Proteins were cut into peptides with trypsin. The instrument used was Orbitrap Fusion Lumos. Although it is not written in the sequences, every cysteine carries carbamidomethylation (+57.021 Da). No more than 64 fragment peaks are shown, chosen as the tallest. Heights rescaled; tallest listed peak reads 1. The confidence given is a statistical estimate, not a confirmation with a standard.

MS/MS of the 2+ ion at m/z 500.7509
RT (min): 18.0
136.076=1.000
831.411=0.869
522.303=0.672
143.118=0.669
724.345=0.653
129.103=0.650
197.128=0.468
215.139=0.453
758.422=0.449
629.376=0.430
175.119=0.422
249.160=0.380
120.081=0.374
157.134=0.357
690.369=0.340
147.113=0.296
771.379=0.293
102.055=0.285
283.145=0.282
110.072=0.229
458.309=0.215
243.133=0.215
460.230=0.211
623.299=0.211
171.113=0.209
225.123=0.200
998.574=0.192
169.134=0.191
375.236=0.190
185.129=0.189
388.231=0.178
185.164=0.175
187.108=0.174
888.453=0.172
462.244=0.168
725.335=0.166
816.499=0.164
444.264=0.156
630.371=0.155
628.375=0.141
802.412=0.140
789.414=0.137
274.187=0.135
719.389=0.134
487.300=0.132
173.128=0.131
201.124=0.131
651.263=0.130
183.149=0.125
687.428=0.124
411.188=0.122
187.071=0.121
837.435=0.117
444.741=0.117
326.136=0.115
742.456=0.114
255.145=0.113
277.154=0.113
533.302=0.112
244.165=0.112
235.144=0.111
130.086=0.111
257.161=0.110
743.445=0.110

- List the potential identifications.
  LYTYGMPR [95%]

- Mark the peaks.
  136.076 = Imm-Y | 175.119 = y1 | 249.160 = a2 | 255.145 = y2-NH3 | 277.154 = b2 | 460.230 = y4 | 623.299 = y5 | 724.345 = y6

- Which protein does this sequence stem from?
  Toxin TseL (tseL, Q9KS43), residues 395 to 402.